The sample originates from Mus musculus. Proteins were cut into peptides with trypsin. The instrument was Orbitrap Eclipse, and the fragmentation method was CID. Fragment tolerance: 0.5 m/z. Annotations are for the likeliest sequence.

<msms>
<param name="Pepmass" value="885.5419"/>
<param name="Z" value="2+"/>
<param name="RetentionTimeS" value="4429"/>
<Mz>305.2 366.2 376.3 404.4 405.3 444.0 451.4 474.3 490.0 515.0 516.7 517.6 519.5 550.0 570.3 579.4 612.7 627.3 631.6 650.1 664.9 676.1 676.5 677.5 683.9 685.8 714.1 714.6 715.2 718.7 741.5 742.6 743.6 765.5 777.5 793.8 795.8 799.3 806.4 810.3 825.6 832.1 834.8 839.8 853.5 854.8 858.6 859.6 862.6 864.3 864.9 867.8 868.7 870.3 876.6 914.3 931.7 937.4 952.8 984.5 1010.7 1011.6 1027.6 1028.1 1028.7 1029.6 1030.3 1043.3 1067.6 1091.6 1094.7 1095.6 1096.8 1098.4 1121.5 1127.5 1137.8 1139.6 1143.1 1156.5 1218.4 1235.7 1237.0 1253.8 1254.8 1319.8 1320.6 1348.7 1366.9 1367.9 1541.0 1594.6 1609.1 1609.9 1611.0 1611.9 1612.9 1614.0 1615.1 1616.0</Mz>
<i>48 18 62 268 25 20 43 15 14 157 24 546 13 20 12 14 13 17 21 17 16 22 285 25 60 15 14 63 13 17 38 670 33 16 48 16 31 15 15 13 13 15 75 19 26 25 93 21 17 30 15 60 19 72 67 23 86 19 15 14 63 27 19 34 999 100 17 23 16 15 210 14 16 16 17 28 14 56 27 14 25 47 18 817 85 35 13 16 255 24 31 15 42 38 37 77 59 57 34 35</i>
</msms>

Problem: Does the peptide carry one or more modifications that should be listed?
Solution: Yes, it carries a TMTpro tag on the N-terminus and a TMTpro tag on K11.

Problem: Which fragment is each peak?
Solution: {"404.4": "b(1)", "405.3": "b(1) isotope", "451.4": "y(1)", "515.0": "y(7)²⁺", "517.6": "b(2)", "676.5": "y(3)", "677.5": "y(3) isotope", "683.9": "y(10)²⁺", "714.6": "a(4)", "742.6": "b(4)", "743.6": "b(4) isotope", "777.5": "y(4)", "876.6": "prec-H2O²⁺", "931.7": "y(6)", "1010.7": "y(7)-H2O", "1028.7": "y(7)", "1029.6": "y(7) isotope", "1094.7": "b(8)", "1095.6": "b(8) isotope", "1235.7": "y(9)-H2O", "1253.8": "y(9)", "1254.8": "y(9) isotope", "1319.8": "b(10)", "1366.9": "y(10)", "1367.9": "y(10) isotope"}

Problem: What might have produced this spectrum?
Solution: [TMTpro]-VLPQPPGTPQK[TMTpro]
Conf.: high
Close rivals: none close